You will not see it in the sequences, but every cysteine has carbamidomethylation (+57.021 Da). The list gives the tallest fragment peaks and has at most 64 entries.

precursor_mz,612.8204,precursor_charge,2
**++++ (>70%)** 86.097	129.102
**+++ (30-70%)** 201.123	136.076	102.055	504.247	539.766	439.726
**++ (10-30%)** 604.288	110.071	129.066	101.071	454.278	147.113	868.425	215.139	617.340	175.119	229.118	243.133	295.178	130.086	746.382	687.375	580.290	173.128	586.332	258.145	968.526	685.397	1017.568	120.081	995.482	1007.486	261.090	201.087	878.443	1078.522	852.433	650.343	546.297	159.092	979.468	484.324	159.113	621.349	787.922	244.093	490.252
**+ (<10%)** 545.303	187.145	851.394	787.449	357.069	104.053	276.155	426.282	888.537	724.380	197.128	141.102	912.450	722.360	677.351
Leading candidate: KQQHELNEAK (prob. 80%)
Measured neutral mass: 1223.626 Da
Ion assignments:
86.097	immonium L/I
101.071	immonium Q
102.055	immonium E
110.071	immonium H
129.102	y1-H2O
130.086	y1-NH3
147.113	y1
201.123	y2-NH3
439.726	b7++
504.247	b8++
539.766	b9++
878.443	b7
1007.486	b8
1078.522	b9

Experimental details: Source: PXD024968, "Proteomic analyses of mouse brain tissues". The sample comes from Mus musculus. The proteins were cleaved with trypsin. Measured on Q Exactive HF (HCD).